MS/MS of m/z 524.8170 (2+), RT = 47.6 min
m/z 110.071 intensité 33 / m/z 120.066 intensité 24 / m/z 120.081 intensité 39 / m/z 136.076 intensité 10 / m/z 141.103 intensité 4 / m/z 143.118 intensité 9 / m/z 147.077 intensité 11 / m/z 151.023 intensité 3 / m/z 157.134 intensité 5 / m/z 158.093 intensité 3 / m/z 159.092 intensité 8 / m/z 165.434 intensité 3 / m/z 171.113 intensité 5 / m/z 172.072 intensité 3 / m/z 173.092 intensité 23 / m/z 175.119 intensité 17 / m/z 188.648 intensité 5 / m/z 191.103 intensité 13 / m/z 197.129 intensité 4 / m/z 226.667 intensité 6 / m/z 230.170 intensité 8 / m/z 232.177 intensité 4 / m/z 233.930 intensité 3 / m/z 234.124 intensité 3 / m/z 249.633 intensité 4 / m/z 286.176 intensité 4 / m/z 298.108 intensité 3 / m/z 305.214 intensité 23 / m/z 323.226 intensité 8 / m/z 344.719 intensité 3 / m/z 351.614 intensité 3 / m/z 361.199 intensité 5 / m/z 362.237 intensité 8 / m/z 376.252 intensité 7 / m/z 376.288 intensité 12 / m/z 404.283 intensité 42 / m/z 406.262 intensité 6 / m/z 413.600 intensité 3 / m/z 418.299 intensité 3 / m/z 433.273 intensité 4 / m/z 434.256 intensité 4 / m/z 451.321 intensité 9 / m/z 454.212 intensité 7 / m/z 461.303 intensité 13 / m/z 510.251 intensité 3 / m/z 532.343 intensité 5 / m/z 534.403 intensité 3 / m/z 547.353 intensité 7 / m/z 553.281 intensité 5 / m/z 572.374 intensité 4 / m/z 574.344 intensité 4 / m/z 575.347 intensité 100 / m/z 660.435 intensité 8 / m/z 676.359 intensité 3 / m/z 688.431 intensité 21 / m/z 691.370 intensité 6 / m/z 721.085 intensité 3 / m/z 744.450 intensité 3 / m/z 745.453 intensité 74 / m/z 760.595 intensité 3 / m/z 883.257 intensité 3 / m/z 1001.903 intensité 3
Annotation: 120.066 y1, 191.103 y2, 404.283 b1, 461.303 b2, 575.347 b3, 688.431 b4, 745.453 b5, 173.092 y2-18, 286.176 y3-18, 376.288 a1, 547.353 a3, 660.435 a4, 143.118 LG-28 internal, 171.113 LG internal, 172.072 GN internal, 305.214 tag ion
Best candidate: [+304.2071]-VGNLGLAT (confidence 99%)
Formula: C40[13C]7H82N10[15N]2O14; Share of listed intensity explained: 57%; Cleavages seen: 7 of 7; Measured neutral mass: 1047.619 Da; Specificity: one end was not made by the enzyme; Stretches of unproven order: none

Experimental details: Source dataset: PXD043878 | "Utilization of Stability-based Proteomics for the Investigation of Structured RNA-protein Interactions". Species of origin: Homo sapiens. Sample conditions: strain: LNCaP; material: nuclear lysate. Cleavage enzyme: trypsin. Acquisition details: instrument Orbitrap Exploris 480, fragmentation HCD.